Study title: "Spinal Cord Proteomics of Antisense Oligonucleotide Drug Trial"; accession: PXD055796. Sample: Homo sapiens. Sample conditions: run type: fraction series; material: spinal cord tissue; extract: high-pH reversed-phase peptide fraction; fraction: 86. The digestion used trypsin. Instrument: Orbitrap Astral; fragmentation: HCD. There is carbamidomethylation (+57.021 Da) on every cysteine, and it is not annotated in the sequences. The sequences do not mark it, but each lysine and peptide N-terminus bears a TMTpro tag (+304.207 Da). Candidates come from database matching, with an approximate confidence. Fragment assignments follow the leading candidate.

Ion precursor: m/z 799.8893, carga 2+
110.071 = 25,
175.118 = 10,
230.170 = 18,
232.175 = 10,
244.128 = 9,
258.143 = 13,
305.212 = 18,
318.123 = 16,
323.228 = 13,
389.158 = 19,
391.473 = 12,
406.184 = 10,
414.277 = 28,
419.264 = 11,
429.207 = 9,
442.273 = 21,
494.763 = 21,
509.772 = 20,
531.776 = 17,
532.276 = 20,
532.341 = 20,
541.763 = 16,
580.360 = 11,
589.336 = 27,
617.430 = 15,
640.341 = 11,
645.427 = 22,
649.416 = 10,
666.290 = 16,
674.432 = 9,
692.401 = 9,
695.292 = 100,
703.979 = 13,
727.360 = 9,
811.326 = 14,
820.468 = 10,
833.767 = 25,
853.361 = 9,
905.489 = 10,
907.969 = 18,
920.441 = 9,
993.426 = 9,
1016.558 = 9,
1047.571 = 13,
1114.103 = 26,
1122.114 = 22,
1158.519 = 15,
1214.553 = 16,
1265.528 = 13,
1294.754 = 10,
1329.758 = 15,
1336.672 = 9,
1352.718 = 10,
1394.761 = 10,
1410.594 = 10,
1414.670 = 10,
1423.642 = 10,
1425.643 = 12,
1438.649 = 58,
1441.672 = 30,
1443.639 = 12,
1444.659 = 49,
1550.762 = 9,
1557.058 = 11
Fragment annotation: [(175.118, "y1"), (406.184, "y3"), (695.292, "y6"), (442.273, "b1"), (589.336, "b2"), (531.776, "b7^2"), (318.123, "y2-17"), (389.158, "y3-17"), (414.277, "a1"), (674.432, "a3"), (110.071, "H immonium"), (305.212, "whole tag"), (532.276, "b7^2 M+1")]
First choice: HFLSDTGMACR [secure, 99%]
Share of listed intensity explained: 29% | From protein: 5'-nucleotidase domain-containing protein 1 (NT5DC1, Q5TFE4) | Organism: Homo sapiens | Observed mass: 1597.764 Da